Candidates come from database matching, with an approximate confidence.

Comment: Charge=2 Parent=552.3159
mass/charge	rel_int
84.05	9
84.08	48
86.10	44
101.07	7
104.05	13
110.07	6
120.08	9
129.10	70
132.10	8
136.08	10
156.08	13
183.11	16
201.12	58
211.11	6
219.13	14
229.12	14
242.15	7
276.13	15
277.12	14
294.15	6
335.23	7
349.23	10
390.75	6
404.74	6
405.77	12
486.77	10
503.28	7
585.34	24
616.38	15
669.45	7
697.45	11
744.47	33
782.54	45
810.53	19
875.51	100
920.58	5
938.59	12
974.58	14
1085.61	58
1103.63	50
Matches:
#1 EVMKRIQSL | 99%
Calculated monoisotopic mass: 1102.6169 Da
Precursor mass error: +0.3 ppm
Matched intensity: 53%
Bond coverage: 6 of 8
From protein: Ubiquitin carboxyl-terminal hydrolase 7 (USP7, Q93009)
Location: 1019-1027
Precursor neutral mass: 1102.617 Da
Order not shown by the fragments: R5-Q7
Peak identities: immonium E-H2O 84.05, immonium K-NH3 84.08, immonium L/I 86.10, immonium Q 101.07, immonium M 104.05, y1 132.10, a2 201.12, b2-H2O 211.11, y2 219.13, b2 229.12, b8 2+ 486.77, y5 616.38, y6 744.47, y7 875.51, y8 974.58, precursor 1103.63

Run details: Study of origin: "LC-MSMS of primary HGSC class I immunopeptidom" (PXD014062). Species sampled: Homo sapiens. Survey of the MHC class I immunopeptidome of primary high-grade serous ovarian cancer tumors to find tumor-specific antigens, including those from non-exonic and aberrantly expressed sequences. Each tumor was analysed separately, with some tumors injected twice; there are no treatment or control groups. Conditions of this sample: material: ovarian tumor tissue; clinical group: high-grade serous ovarian carcinoma; extract: MHC class I immunoprecipitated peptides (W6/32). Take into account that no protease digestion was applied to these peptides. Data acquired on Q Exactive HF.